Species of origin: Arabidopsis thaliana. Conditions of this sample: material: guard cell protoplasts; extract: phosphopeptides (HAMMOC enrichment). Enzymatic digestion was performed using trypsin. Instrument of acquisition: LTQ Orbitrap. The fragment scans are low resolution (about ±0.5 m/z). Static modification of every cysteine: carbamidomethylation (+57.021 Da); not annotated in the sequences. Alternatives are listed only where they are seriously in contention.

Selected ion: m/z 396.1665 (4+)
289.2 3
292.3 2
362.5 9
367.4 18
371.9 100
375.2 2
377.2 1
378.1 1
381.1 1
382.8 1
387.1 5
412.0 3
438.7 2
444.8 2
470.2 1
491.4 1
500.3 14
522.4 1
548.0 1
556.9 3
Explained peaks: [(289.2, "y(2) +NR"), (292.3, "y(4)^2 +LT[+79.9663]"), (500.3, "b(9)^2"), (556.9, "b(10)^2 +L"), (412.0, "y(11)-H3PO4^3"), (371.9, "precursor-H3PO4^4")]
First choice: SYSHDHTGNLT[+79.9663]NR 0.70; or S[+79.9663]YSHDHTGNLTNR 0.10; or SYS[+79.9663]HDHTGNLTNR 0.10
Precursor neutral mass: 1580.637 Da